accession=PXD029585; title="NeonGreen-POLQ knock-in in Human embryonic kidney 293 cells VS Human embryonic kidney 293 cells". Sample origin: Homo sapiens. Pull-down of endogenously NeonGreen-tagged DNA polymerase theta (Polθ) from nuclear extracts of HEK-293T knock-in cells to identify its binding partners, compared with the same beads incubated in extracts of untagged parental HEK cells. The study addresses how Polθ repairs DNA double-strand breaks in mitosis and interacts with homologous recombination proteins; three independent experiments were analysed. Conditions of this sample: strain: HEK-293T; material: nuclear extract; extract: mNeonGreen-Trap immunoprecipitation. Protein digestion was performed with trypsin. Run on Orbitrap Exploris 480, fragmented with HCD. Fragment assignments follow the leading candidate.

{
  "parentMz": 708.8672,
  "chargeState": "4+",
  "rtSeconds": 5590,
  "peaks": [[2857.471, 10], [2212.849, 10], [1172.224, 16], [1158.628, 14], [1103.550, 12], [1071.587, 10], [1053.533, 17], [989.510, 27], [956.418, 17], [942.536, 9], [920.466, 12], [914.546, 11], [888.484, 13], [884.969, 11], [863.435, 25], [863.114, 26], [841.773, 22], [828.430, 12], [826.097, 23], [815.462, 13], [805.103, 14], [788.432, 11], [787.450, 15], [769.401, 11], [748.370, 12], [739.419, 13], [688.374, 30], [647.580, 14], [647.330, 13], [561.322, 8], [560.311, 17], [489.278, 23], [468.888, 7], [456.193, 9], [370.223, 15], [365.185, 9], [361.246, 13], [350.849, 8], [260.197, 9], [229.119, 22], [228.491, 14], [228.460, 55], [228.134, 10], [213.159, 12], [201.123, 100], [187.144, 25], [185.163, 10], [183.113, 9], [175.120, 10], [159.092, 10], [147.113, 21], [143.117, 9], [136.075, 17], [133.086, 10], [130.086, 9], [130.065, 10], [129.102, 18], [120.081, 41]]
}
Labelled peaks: 147.113 is y_1; 260.197 is y_2; 361.246 is y_3; 828.430 is y_14^2; 884.969 is y_15^2; 1053.533 is y_18^2; 769.401 is y_20^3; 826.097 is y_22^3; 229.119 is b_2; 129.102 is y_1-18; 130.086 is y_1-17; 201.123 is a_2; 120.081 is Imm-F
Sequence: DLQGLTVEHAIDSFREGETM(+15.99)ILTLK
Certainty: good
Runners-up: none
Modified residues: oxidation on M20
Formula: C123H202N32O42S
Intensity explained: 31%
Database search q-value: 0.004
Organism: Homo sapiens